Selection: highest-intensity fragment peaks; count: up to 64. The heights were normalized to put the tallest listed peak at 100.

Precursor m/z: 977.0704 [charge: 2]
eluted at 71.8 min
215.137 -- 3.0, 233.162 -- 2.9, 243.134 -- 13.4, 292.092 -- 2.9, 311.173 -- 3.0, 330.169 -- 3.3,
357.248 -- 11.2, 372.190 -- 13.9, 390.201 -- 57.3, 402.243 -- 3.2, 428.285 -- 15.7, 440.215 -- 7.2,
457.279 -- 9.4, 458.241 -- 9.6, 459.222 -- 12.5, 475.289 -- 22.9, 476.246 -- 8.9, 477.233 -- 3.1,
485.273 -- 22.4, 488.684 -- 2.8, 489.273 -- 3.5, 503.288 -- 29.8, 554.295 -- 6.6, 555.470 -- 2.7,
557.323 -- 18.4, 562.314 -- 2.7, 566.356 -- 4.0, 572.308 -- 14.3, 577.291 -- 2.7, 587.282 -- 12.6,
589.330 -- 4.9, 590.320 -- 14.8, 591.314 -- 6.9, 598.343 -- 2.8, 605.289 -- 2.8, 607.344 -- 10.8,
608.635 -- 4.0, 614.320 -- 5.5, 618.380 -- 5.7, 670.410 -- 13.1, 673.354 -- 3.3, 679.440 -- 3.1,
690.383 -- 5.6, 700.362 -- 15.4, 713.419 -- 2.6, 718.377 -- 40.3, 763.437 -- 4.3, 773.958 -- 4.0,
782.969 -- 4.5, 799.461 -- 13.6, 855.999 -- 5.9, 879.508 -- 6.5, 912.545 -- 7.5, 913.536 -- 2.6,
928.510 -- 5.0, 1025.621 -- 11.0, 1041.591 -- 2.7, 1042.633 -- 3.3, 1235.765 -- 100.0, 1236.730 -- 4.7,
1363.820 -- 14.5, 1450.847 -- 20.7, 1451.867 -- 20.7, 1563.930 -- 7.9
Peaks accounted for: 357.248 (y3 +PLK) | 428.285 (y4 +A) | 557.323 (y5 +E) | 670.410 (y6 +L) | 799.461 (y7 +E) | 912.545 (y8 +L) | 1025.621 (y9 +L) | 1235.765 (y11 +PI) | 618.380 (y11 2+) | 1363.820 (y12 +Q) | 1450.847 (y13 +S) | 1563.930 (y14 +L) | 855.999 (y15 2+ +F) | 243.134 (b2 +EI) | 390.201 (b3 +F) | 503.288 (b4 +L) | 590.320 (b5 +S) | 718.377 (b6 +Q) | 928.510 (b8 +PI) | 1041.591 (b9 +L) | 773.958 (y14-NH3 2+) | 372.190 (b3-H2O) | 485.273 (b4-H2O) | 572.308 (b5-H2O) | 700.362 (b6-H2O) | 215.137 (a2) | 475.289 (a4) | 690.383 (a6) | 476.246 (FLSQ internal) | 566.356 (PILLE internal) | 679.440 (PILLEL internal)
Top candidate: EIFLSQPILLELEAPLK, 99%
Mods: none | Calculated monoisotopic mass: 1952.1234 Da | Bonds covered: 12 of 16 | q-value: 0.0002 | Order taken from the database: E1-I2, P7-I8, P15-K17

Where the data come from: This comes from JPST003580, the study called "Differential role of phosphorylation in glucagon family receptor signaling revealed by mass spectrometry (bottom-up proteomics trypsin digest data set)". Organism(s): Homo sapiens. The sample: strain: FreeStyle 293-F; material: cells; treatment: glucagon (1-29); dose: 1 µM; time: 10 min. The digestion used trypsin.